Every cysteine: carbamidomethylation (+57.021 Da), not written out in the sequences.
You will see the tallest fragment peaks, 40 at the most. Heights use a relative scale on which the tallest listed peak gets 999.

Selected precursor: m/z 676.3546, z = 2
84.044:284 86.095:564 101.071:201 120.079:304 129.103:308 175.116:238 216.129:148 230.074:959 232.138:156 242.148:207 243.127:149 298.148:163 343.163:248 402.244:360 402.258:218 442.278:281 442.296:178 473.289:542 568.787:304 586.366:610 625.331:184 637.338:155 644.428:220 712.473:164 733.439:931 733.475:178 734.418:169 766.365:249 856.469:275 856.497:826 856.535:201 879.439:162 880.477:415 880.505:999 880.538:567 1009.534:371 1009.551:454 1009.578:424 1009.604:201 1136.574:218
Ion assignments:
- 84.044: imm E-18
- 86.095: imm L/I
- 120.079: imm F
- 175.116: y1
- 230.074: b2
- 232.138: y2
- 242.148: int LAG
- 343.163: b3
- 402.244: y4
- 473.289: y5
- 586.366: y6
- 733.439: y7
- 879.439: b7
- 880.505: y8
- 1009.551: y9
Peptide: DNLEFFLAGIGR, 99%
Modifications: none | Molecular formula: C62H94N16O18 | Theoretical neutral mass: 1350.6932 Da | Precursor mass error: +1.1 ppm | Matched intensity: 51% | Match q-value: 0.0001 | Observed mass: 1350.695 Da | Residues the ladder does not order: D1-N2, G9-I10

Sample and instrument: The sample under study is from Homo sapiens. Proteins were proteolysed with trypsin. The instrument was TripleTOF 5600.